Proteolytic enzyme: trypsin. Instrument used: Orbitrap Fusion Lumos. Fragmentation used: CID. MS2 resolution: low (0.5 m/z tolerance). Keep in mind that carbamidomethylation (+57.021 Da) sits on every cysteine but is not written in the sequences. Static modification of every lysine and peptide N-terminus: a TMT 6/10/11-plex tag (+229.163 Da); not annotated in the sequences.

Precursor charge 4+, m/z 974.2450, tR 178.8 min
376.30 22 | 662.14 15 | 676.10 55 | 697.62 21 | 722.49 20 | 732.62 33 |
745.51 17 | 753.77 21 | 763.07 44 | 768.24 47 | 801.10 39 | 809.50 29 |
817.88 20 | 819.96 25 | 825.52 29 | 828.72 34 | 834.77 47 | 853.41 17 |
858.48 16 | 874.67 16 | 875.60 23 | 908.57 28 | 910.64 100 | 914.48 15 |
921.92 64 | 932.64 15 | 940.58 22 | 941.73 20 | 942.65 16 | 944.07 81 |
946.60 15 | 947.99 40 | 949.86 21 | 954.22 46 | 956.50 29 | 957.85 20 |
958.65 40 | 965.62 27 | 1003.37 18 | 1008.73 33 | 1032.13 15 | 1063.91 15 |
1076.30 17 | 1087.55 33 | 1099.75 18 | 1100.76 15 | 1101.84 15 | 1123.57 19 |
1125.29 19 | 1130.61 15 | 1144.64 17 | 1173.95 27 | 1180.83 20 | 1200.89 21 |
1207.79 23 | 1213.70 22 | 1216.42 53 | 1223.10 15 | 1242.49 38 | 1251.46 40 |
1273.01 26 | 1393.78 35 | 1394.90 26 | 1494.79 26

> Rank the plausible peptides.
QQIEELENHLATQANNSHITPQDLSMAM(ox)QK
How sure: probable
Competing matches: QQIEELENHLATQANNSHITPQDLSM(ox)AMQK [outside chance]
These differ only in where the modification sits.

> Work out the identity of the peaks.
676.10 [b_9(2+)], 1216.42 [y_20(2+)], 768.24 [b_11(2+)], 834.77 [b_20(3+)], 763.07 [b_18(3+)], 1251.46 [b_20(2+)], 947.99 [b_23(3+)], 801.10 [b_19(3+)], 1393.78 [y_10], 732.62 [b_10(2+)], 1394.90 [y_10 13C], 1494.79 [y_11], 1273.01 [y_21(2+)], 376.30 [y_1], 940.58 [y_6], 1213.70 [b_8], 697.62 [y_10(2+)], 1200.89 [b_19(2+)], 1180.83 [y_19(2+)], 722.49 [y_4], 853.41 [y_5], 1032.13 [b_16(2+)], 932.64 [y_23(3+)]